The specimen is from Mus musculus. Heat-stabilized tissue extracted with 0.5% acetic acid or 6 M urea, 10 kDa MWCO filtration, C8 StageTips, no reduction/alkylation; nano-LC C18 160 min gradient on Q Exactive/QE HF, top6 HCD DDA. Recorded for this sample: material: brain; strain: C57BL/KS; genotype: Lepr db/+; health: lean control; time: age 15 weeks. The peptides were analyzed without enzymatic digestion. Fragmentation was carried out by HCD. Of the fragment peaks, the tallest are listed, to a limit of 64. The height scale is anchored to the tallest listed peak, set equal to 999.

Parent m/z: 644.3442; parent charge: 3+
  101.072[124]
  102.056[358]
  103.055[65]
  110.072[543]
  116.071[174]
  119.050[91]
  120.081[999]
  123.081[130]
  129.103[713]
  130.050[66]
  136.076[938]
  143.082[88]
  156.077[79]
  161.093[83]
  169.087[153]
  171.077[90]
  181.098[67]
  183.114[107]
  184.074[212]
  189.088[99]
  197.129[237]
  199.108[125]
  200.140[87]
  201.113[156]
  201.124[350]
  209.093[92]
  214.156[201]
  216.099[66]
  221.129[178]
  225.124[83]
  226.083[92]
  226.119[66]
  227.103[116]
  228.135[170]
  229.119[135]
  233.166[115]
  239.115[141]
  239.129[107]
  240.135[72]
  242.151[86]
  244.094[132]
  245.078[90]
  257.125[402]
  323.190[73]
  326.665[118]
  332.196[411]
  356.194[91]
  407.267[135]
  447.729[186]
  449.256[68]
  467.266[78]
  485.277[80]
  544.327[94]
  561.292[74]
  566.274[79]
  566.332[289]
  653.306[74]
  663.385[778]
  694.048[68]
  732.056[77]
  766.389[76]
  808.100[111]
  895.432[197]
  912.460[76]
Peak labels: 257.125 = y2 +HT, 356.194 = y3 +V, 566.332 = y5 +PL, 663.385 = y6 +P, 332.196 = y6^2+, 242.151 = b2 +QL, 912.460 = b8, 102.056 = y1-H2O, 239.115 = y2-H2O, 323.190 = y6-H2O^2+, 225.124 = b2-NH3, 566.274 = b5-NH3, 653.306 = b6-NH3, 326.665 = b6-H2O^2+, 766.389 = b7-NH3, 895.432 = b8-NH3, 447.729 = b8-H2O^2+, 561.292 = b10-H2O^2+, 101.072 = a1, 214.156 = a2, 183.114 = internal-SI-H2O, 199.108 = internal-EP-CO, 200.140 = internal-LN-CO, 201.124 = internal-SI, 209.093 = internal-EP-H2O, 216.099 = internal-NE-CO, 226.083 = internal-NE-H2O, 227.103 = internal-EP, 228.135 = internal-LN, 244.094 = internal-NE, 407.267 = internal-PPLV, 544.327 = internal-PPLVH, 110.072 = imm(H), 120.081 = imm(F)
Leading candidate: QLGFHSIELNEPPLVHT
Posterior probability: 90%
Other contenders: -
Modifications: none
Calculated monoisotopic mass: 1929.9949 Da
Mass error: +8.2 ppm
Share of listed intensity explained: 60%
Bond coverage: 6 of 16
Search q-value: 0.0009
Source protein: Proteasome subunit beta type-6 (Psmb6, Q60692)
Taxon: Mus musculus
Stretches of unproven order: Q1-L2, G3-E8, L9-E11, P13-L14, H16-T17